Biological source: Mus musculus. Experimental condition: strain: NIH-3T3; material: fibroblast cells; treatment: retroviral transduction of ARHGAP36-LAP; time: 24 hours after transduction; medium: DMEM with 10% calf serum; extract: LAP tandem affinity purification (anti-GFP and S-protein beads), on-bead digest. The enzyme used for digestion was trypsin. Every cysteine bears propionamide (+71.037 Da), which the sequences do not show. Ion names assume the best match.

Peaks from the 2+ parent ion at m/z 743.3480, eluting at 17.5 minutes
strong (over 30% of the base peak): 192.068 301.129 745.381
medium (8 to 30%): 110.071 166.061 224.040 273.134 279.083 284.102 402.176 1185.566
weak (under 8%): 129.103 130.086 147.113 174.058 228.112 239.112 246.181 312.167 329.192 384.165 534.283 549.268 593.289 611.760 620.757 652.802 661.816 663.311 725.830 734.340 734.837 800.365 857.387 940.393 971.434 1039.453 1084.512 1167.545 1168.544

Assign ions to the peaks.
147.113 y1, 246.181 y2, 549.268 y4, 663.311 y5, 800.365 y6, 857.387 y7, 971.434 y8, 1084.512 y9, 1185.566 y10, 593.289 y10^2, 661.816 y11^2, 301.129 b2, 402.176 b3, 620.757 b10^2, 129.103 y1-H2O, 130.086 y1-NH3, 1167.545 y10-H2O, 1168.544 y10-NH3, 384.165 b3-H2O, 611.760 b10-H2O^2, 273.134 a2, 734.340 precursor-H2O^2, 734.837 precursor-NH3^2, 239.112 internal HT, 110.071 immonium H

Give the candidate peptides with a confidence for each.
YHTINGHNCEVK
Certainty: secure
Could also be: none in contention

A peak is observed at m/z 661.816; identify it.
m/z 661.816 represents y11^2, namely the last 11 residues (HTINGHNCEVK), charge 2+.